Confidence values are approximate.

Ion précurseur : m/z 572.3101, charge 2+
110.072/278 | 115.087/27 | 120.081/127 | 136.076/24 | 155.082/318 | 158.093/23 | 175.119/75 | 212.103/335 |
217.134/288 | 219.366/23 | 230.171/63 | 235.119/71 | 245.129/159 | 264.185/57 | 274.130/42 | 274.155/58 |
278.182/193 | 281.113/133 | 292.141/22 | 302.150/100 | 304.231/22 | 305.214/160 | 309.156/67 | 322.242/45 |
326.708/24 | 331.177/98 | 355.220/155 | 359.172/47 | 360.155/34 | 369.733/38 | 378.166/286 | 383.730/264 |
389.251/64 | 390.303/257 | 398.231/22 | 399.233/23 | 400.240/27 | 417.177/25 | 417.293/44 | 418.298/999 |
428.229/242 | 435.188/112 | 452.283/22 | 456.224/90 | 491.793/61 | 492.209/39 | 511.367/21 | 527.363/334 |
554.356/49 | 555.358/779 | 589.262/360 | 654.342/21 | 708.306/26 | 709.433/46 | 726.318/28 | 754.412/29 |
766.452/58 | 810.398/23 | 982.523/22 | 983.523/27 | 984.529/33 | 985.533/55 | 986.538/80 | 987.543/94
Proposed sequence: [TMTpro]-LHPGGPFD
Probability: 99%
PTMs: a TMTpro tag on the N-terminus
Formula: C47[13C]7H79N11[15N]2O14
Calculated mass: 1142.6045 Da
Bond coverage: 6 of 7
Peptide ends: one end was not made by the enzyme
Order not fixed by the main ion series: F7-D8
Peaks accounted for: 418.298 b1, 555.358 b2, 589.262 y6, 212.103 int. PGG, 527.363 a2, 155.082 int. PG, 217.134 int. PF-CO, 378.166 y3, 110.072 Imm-H, 383.730 b5(2+), 390.303 a1, 305.214 cleaved tag, 245.129 int. PF, 355.220 b4(2+), 281.113 y2, 120.081 Imm-F, 435.188 y4, 302.150 int. GPF, 456.224 int. PGGPF, 235.119 int. HP, 309.156 int. PGGP, 766.452 b5, 359.172 int. GGPF, 709.433 b4, 492.209 y5, 360.155 y3-H2O, 726.318 y7, 708.306 y7-H2O, 417.177 y4-H2O, 292.141 int. HPG

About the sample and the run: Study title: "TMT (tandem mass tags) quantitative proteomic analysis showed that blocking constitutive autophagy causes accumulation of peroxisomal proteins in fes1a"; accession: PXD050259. Sample from Arabidopsis thaliana. The sample: material: seedlings; medium: MS solid medium. For digestion, trypsin was used. MS/MS on Q Exactive HF, fragmentation by HCD.